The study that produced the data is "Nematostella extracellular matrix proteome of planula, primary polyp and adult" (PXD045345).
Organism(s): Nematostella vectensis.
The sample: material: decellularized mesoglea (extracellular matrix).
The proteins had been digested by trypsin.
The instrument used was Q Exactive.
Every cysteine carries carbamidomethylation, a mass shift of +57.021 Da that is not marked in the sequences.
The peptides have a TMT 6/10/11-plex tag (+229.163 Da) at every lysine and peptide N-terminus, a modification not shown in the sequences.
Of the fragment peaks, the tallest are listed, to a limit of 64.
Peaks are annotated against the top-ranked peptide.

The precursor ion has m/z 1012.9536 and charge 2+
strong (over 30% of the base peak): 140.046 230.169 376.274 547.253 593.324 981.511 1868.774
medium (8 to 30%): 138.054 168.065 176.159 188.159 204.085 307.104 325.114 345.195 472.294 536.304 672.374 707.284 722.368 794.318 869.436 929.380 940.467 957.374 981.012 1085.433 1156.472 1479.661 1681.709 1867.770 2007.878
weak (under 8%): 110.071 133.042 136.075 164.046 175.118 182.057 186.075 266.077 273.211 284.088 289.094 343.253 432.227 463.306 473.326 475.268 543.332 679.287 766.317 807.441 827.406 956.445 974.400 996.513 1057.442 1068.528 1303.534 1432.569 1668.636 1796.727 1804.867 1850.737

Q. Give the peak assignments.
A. y1 = 376.274; y2 = 536.304; y3 = 593.324; y4 = 722.368; y5 = 869.436; y6 = 940.467; y7 = 1068.528; b1 = 345.195; b2 = 432.227; b3 = 547.253; b4 = 707.284; b5 = 794.318; b6 = 957.374; b7 = 1085.433; b8 = 1156.472; b9 = 1303.534; b10 = 1432.569; a4 = 679.287; a5 = 766.317; a6 = 929.380; a7 = 1057.442; imm. C(cam) = 133.042; imm. Y = 136.075; tag ion = 230.169

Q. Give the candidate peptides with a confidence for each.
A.
- DSDCSYQAFEGCK [firm, 99%]

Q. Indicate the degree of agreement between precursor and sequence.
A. Theoretical m/z = 1012.9583, thus error = -4.7 ppm.

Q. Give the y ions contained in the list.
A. y1, y2, y3, y4, y5, y6 and y7.